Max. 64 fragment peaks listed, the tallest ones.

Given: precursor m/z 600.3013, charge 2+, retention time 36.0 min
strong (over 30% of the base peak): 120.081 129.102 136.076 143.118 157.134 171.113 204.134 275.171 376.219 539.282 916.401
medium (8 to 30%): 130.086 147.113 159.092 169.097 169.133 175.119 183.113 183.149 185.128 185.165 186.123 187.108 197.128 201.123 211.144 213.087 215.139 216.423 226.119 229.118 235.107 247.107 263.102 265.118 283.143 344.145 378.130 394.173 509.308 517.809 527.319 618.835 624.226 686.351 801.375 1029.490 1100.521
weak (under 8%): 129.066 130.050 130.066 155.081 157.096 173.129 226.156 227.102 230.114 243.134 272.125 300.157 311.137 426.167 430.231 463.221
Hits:
* VALDDFYTAGK (prob. 0.99)
Modifications: none | Monoisotopic mass: 1198.5870 Da | Precursor mass error: +0.9 ppm | Backbone bonds with an ion: 10 of 10 | Observed mass: 1198.588 Da
Fragment matches: immonium F at 120.081, AG internal at 129.066, y1-H2O at 129.102, y1-NH3 at 130.086, immonium Y at 136.076, a2 at 143.118, y1 at 147.113, AL-CO internal at 157.134, b2 at 171.113, AL internal at 185.128, y2-H2O at 186.123, y2-NH3 at 187.108, LD-CO internal at 201.123, y2 at 204.134, LD internal at 229.118, TAG internal at 230.114, DF-CO internal at 235.107, YT-H2O internal at 247.107, DF internal at 263.102, YT internal at 265.118, y3 at 275.171, FY-CO internal at 283.143, ALD internal at 300.157, FY internal at 311.137, LDD internal at 344.145, y4 at 376.219, DDF internal at 378.130, DFY internal at 426.167, y5 at 539.282, y6 at 686.351, y7 at 801.375, y8 at 916.401, y9 at 1029.490, y10 at 1100.521

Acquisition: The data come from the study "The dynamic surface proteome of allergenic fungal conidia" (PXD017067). Sample conditions: organism: Alternaria alternata; material: resting conidia. Digested with trypsin. MS used: Q Exactive.